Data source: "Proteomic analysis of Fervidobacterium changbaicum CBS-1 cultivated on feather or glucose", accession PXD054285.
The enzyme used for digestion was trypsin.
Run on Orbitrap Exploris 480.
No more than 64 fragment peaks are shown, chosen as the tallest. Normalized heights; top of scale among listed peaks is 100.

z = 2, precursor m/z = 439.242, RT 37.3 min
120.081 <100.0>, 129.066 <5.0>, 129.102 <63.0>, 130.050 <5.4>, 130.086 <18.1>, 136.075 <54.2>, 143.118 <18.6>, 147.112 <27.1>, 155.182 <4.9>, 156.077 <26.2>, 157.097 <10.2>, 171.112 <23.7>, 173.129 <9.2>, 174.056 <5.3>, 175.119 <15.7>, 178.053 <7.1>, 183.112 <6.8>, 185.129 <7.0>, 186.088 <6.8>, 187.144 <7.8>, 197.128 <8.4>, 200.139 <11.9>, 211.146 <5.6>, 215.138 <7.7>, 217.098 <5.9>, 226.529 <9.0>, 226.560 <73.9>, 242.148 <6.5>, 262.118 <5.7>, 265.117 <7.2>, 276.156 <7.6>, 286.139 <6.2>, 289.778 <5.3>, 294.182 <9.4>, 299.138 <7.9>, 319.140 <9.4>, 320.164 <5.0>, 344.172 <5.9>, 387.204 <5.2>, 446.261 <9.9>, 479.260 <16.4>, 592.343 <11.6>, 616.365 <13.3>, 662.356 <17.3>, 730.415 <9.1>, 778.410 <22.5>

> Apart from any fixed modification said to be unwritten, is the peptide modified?
No modifications to list.

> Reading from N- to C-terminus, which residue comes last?
K, lysine.

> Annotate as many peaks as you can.
120.081 [imm(F)], 129.102 [a2], 130.086 [y1-NH3], 147.112 [y1], 157.097 [b2], 286.139 [b3], 294.182 [y2], 479.260 [y4], 592.343 [y5], 778.410 [y7]

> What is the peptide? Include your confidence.
  VGEIGQFK (99%)

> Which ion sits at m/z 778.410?
The signal at m/z 778.410 is annotated y7: the last 7 residues (GEIGQFK), charge 1+.

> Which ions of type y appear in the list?
y1, y2, y4, y5 and y7.